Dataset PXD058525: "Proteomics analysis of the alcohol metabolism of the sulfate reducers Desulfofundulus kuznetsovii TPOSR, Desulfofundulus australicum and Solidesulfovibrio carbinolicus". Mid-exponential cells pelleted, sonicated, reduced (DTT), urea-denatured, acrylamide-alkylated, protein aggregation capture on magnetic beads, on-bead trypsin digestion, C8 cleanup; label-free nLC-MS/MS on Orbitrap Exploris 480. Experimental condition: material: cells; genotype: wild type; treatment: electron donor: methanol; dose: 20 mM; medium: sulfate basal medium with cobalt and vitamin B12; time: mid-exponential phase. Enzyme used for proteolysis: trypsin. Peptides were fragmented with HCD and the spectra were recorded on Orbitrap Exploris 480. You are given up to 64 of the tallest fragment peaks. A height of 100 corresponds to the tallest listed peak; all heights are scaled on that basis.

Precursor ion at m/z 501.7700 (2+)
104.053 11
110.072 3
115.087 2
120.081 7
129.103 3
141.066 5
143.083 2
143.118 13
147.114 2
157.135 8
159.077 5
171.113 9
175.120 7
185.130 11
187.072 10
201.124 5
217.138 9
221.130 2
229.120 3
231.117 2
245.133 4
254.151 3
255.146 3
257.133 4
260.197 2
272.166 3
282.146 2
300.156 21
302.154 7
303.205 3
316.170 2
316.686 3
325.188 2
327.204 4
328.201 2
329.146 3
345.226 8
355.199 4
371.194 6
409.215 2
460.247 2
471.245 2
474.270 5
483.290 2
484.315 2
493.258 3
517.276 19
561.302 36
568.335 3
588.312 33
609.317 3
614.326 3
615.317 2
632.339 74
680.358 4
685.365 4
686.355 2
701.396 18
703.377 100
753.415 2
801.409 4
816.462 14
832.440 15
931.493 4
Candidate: ADIAASEGLR
Certainty: very strong
Mods: none
Elemental formula: C41H71N13O16
Mass error: +11.2 ppm
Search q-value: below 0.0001
Protein match: Paraslipin (C3Y92_19245, A0A4P6HPM9)
Location: 187-196
Observed mass: 1001.525 Da
Residues whose order the peaks leave open: G8-L9
What each peak is: 175.120 is y1 | 345.226 is y3 | 474.270 is y4 | 561.302 is y5 | 632.339 is y6 | 703.377 is y7 | 816.462 is y8 | 931.493 is y9 | 187.072 is b2 | 300.156 is b3 | 371.194 is b4 | 328.201 is y3-NH3 | 614.326 is y6-H2O | 615.317 is y6-NH3 | 685.365 is y7-H2O | 686.355 is y7-NH3 | 282.146 is b3-H2O | 159.077 is a2 | 493.258 is precursor-NH3^2 | 115.087 is int(AA-CO) | 143.083 is int(AA) | 143.118 is int(GL-CO) | 157.135 is int(IA-CO) | 171.113 is int(GL) | 185.130 is int(IA) | 201.124 is int(DI-CO) | 229.120 is int(DI)